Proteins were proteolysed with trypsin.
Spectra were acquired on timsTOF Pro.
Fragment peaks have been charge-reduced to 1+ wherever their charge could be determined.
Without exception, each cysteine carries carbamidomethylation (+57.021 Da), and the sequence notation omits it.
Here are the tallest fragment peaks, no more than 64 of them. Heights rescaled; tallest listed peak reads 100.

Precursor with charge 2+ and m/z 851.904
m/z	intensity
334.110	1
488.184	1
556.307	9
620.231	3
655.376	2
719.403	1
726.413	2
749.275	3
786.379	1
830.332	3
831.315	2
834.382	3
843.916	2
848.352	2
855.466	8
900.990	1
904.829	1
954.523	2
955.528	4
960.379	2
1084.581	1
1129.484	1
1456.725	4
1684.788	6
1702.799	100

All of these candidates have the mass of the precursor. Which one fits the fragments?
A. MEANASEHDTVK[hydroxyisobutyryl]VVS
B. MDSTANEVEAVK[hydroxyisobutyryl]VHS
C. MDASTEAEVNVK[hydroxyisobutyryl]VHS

Answer: B, MDSTANEVEAVK[hydroxyisobutyryl]VHS. A count of matched b and y ions gives 1 for A, 8 for B and 4 for C.

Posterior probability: 0.90
Annotation: 488.184 = b5-H2O, 556.307 = y4, 620.231 = b6, 655.376 = y5, 726.413 = y6, 749.275 = b7, 786.379 = y14^2+, 830.332 = b8-H2O, 831.315 = b8-NH3, 954.523 = y8, 1129.484 = b11-H2O, 1456.725 = y13, 1702.799 = p